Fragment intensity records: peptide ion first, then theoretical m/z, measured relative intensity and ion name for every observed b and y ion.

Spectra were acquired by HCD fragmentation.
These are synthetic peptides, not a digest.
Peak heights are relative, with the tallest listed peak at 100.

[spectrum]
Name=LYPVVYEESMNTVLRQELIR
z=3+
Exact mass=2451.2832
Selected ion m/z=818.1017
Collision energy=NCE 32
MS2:
175.1190   10 = y1; 277.1547   12 = b2; 374.2074   1 = b3; 401.2871   3 = y3
473.2758   1 = b4; 686.8901   1 = y11^2; 730.4061   14 = y12^2; 794.9274   23 = y13^2
859.4487   35 = y14^2; 864.4502   1 = b7; 940.9803   95 = y15^2; 990.5146   100 = y16^2
1040.0488   18 = y17^2; 1088.5752   64 = y18^2

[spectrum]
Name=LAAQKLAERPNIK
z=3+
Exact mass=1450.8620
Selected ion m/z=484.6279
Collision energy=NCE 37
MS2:
147.1128   23 = y1; 185.1284   50 = b2; 256.1656   5 = b3; 260.1969   6 = y2
314.2005   2 = y5^2; 384.2242   2 = b4; 414.2403   8 = y7^2; 470.7823   19 = y8^2
471.2926   24 = y4; 512.3191   13 = b5; 534.8298   44 = y9^2; 539.8220   2 = b10^2
596.8435   11 = b11^2; 598.8591   10 = y10^2; 627.3937   14 = y5; 634.3777   26 = y11^2
669.8962   31 = y12^2; 756.4363   20 = y6; 827.4734   93 = y7; 940.5574   100 = y8
1068.6523   38 = y9; 1192.6797   2 = b11; 1196.7109   2 = y10

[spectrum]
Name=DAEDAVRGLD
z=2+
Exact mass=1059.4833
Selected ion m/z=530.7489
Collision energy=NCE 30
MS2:
134.0448   23 = y1; 187.0713   70 = b2; 247.1288   10 = y2; 316.1139   21 = b3
431.1409   6 = b4; 460.2514   29 = y4; 502.1780   7 = b5; 559.3198   41 = y5
630.3569   40 = y6; 745.3839   100 = y7; 757.3475   6 = b7; 814.3690   16 = b8
874.4265   54 = y8; 927.4531   6 = b9

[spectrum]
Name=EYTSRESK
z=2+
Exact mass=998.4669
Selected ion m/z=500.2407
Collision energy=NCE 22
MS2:
147.1128   16 = y1; 234.1448   93 = y2; 293.1132   17 = b2; 354.1878   16 = y6^2
435.7194   52 = y7^2; 519.2885   4 = y4; 606.3206   18 = y5; 707.3682   81 = y6
766.3366   100 = b6; 853.3687   24 = b7

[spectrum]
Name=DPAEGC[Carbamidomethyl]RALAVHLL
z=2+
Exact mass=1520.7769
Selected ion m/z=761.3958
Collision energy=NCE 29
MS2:
132.1019   2 = y1; 213.0870   4 = b2; 245.1860   8 = y2; 284.1241   6 = b3
382.2449   40 = y3; 413.1667   3 = b4; 481.3133   7 = y4; 485.7242   5 = b9^2
521.2427   22 = b10^2; 552.3504   5 = y5; 555.3160   3 = y10^2; 570.7770   13 = b11^2
619.8373   2 = y11^2; 639.3064   100 = b12^2; 655.3559   3 = y12^2; 665.4344   1 = y6
695.8484   46 = b13^2; 703.8823   87 = y13^2; 970.4411   6 = b9; 1041.4781   18 = b10
1109.6248   4 = y10; 1140.5466   74 = b11; 1238.6674   2 = y11; 1277.6056   4 = b12
1309.7045   1 = y12

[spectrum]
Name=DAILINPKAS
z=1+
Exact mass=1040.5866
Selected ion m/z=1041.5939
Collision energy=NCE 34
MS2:
187.0713   7 = b2; 300.1554   100 = b3; 305.1819   14 = y3; 402.2347   65 = y4
413.2395   77 = b4; 516.2776   24 = y5; 526.3235   14 = b5; 629.3617   5 = y6
640.3665   2 = b6; 742.4457   3 = y7; 926.5670   2 = y9; 936.5513   9 = b9

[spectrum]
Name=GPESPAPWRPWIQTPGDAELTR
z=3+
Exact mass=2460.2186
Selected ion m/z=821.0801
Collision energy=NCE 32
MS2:
155.0815   24 = b2; 175.1190   7 = y1; 284.1241   14 = b3; 371.1561   11 = b4
389.2507   5 = y3; 429.7194   8 = y8^2; 468.2089   1 = b5; 480.2433   1 = y9^2
518.2933   2 = y4; 539.2460   3 = b6; 589.3304   29 = y5; 704.3574   3 = y6
761.3788   6 = y7; 820.4312   3 = y14^2; 858.4316   29 = y8; 913.4708   3 = y15^2
959.4792   8 = y9; 961.9972   40 = y16^2; 978.4792   3 = b9; 997.5157   14 = y17^2
1046.0421   100 = y18^2; 1087.5378   6 = y10; 1089.5582   28 = y19^2; 1154.0795   11 = y20^2
1200.6219   2 = y11; 1374.6953   2 = b12; 1386.7012   1 = y12; 1483.7540   8 = y13
1502.7539   7 = b13

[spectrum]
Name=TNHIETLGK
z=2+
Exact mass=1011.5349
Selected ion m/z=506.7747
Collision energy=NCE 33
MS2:
147.1128   100 = y1; 204.1343   67 = y2; 216.0979   12 = b2; 317.2183   15 = y3
353.1568   53 = b3; 399.2294   66 = y7^2; 418.2660   22 = y4; 456.2509   19 = y8^2
466.2408   16 = b4; 547.3086   41 = y5; 595.2834   11 = b5; 660.3926   53 = y6
696.3311   15 = b6; 797.4516   34 = y7; 866.4366   20 = b8

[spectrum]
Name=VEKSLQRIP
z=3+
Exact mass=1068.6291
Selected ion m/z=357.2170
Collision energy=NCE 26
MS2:
116.0706   33 = y1; 229.1183   5 = b2; 229.1547   4 = y2; 357.2189   21 = y6^2
385.2558   18 = y3; 421.2664   47 = y7^2; 477.7902   7 = b8^2; 485.7876   73 = y8^2
513.3143   37 = y4; 626.3984   22 = y5; 713.4304   100 = y6

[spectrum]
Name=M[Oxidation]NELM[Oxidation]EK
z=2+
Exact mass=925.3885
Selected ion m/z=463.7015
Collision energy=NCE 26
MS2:
147.1128   18 = y1; 262.0856   18 = b2; 276.1554   13 = y2; 391.1282   15 = b3
423.1908   100 = y3; 504.2122   4 = b4; 536.2748   47 = y4; 651.2477   3 = b5
665.3174   38 = y5; 779.3604   36 = y6